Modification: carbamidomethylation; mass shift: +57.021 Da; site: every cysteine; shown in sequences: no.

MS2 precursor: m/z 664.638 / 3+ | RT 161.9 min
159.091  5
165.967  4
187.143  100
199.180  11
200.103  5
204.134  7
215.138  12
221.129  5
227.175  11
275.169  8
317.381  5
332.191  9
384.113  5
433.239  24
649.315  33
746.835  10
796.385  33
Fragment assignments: 187.14: a2, 796.39: y8, 649.32: y7, 433.24: y5, 215.14: b2, 332.19: y4, 275.17: y3, 204.13: y2
Call: TIGGGDDAFNTFFSETGAGK (very likely, 90%)
Calculated monoisotopic mass: 1990.8908 Da; Share of listed intensity explained: 79%; Bonds covered: 7 of 19; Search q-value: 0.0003; Stretches of unproven order: T1-I2, G3-F12, S14-E15, G19-K20

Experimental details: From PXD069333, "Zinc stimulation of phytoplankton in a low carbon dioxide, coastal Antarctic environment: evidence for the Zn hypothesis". Protease used: trypsin. Spectrometer: Orbitrap Fusion.